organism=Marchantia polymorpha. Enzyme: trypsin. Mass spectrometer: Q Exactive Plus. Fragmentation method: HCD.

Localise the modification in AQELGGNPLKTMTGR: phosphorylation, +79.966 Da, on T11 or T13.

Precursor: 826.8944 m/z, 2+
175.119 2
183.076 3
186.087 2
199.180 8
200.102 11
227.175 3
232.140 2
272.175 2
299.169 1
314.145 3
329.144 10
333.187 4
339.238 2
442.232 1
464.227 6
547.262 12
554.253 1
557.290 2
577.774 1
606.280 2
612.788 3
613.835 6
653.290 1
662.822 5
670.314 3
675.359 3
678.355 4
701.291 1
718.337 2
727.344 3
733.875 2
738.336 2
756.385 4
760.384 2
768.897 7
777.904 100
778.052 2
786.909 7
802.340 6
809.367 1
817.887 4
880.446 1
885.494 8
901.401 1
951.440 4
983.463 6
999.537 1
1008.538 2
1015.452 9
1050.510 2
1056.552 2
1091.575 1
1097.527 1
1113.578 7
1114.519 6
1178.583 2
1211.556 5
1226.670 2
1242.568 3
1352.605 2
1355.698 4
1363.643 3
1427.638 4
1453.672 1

AQELGGNPLKT[+79.9663]MTGR, modified at T11. For y3 at 333.187 and y4 at 464.227, T11 gives a match and placement on T13 gives none.

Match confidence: secure
Peak assignments:
prec-H3PO4++: 777.904
y5-H3PO4: 547.262
b2: 200.102
b3: 329.144
y8-H3PO4: 885.494
y11-H3PO4: 1113.578
y4: 464.227
y8: 983.463
y12-H3PO4++: 613.835
y12++: 662.822
y11: 1211.556
prec-H2O++: 817.887
y13-H3PO4++: 678.355
y3: 333.187
y13-H3PO4: 1355.698
b2-NH3: 183.076
b7: 670.314
y6-H3PO4: 675.359
y13++: 727.344
y11-H3PO4++: 557.290
b10: 1008.538
y1: 175.119
y12-H3PO4: 1226.670
y2: 232.140
int(PLK): 339.238
y10-H3PO4: 1056.552
y11++: 606.280
y13-H2O++: 718.337
b11-H3PO4: 1091.575
b9: 880.446
y9: 1097.527
y13: 1453.672
b7-NH3: 653.290
y9-H3PO4: 999.537
b4: 442.232
y10++: 577.774